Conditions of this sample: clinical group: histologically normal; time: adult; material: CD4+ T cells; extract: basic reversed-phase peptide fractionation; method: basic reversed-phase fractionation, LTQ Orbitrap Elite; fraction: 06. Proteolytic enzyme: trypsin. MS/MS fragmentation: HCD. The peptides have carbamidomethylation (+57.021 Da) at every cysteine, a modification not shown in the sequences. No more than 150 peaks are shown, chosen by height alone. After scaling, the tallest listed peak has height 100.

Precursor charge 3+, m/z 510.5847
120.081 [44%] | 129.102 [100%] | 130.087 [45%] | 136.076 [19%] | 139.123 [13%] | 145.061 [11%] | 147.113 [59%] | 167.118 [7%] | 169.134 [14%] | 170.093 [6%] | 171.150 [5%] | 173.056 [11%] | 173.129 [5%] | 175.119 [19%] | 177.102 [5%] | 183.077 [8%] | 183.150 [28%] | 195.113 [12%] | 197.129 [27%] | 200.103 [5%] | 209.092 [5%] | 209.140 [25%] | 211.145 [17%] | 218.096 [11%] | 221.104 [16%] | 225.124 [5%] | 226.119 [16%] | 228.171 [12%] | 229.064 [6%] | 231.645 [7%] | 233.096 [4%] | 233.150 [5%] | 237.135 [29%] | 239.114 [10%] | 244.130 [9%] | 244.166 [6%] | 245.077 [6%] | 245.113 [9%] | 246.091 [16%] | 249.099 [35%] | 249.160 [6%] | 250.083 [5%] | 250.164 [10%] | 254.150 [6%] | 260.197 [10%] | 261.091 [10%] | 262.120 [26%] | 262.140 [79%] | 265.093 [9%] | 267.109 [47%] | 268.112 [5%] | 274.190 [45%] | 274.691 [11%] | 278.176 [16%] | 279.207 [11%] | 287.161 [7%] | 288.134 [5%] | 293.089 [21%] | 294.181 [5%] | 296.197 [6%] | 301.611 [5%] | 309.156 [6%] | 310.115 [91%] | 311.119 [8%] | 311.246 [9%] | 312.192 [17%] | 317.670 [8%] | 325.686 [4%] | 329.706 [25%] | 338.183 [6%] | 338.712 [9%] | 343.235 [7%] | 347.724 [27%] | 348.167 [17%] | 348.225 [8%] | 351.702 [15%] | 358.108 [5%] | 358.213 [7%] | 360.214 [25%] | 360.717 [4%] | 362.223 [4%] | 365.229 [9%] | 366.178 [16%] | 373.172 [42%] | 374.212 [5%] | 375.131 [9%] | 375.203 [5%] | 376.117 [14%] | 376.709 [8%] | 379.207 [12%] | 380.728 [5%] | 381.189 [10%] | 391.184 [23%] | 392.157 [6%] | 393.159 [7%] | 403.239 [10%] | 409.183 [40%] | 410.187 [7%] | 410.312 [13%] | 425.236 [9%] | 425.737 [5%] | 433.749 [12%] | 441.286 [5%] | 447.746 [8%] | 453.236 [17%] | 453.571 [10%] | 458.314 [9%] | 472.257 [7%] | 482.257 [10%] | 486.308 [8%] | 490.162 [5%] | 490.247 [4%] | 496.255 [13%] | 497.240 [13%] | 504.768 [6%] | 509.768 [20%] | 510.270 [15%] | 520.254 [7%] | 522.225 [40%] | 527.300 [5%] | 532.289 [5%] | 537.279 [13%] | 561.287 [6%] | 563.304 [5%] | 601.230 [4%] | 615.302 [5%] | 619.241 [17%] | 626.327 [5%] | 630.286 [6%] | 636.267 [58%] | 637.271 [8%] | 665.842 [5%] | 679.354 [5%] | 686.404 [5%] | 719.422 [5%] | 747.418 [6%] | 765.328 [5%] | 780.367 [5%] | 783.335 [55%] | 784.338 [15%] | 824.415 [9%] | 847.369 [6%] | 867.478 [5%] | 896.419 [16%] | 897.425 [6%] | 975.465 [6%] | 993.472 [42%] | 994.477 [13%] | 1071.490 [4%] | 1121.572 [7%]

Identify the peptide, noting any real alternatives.
1. [Carbamyl]-EHVKPLFNMEDK (confidence 0.99)

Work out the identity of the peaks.
129.102,y(1)-H2O
310.115,b(2)
262.140,y(2)
147.113,y(1)
636.267,y(5)
783.335,y(6)
130.087,y(1)-NH3
120.081,immonium F
993.472,y(8)
373.172,y(3)-H2O
522.225,y(4)
409.183,b(3)
237.135,internal-HV
183.150,internal-PL-CO
262.120,internal-FN
209.140,internal-HV-CO
391.184,y(3)
619.241,y(5)-NH3
453.236,y(11)+++
211.145,internal-PL
246.091,internal-NM
896.419,y(7)
784.338,y(6) M+1
376.117,internal-MED
994.477,y(8) M+1
497.240,y(8)++
496.255,b(8)-NH3++
537.279,b(4)
228.171,internal-VK
173.056,b(1)
145.061,a(1)
218.096,internal-NM-CO
381.189,a(3)
261.091,internal-ME
453.571,y(11)+++ M+1
244.130,y(2)-H2O
375.131,internal-NME
245.113,y(2)-NH3
365.229,internal-HVK
317.670,b(5)++
486.308,internal-KPLF
447.746,b(7)++
637.271,y(5) M+1
311.119,b(2) M+1
410.187,b(3) M+1
520.254,b(4)-NH3
393.159,internal-FNM
358.213,internal-PLF
472.257,internal-PLFN
1121.572,y(9)
747.418,b(6)
504.768,b(8)++
309.156,b(5)-NH3++
975.465,y(8)-H2O
897.425,y(7) M+1
561.287,y(9)++
245.077,internal-ED
490.162,internal-NMED
358.108,internal-MED-H2O
679.354,y(11)++
765.328,y(6)-H2O
719.422,a(6)
374.212,b(6)++
375.203,internal-LFN
233.096,internal-ME-CO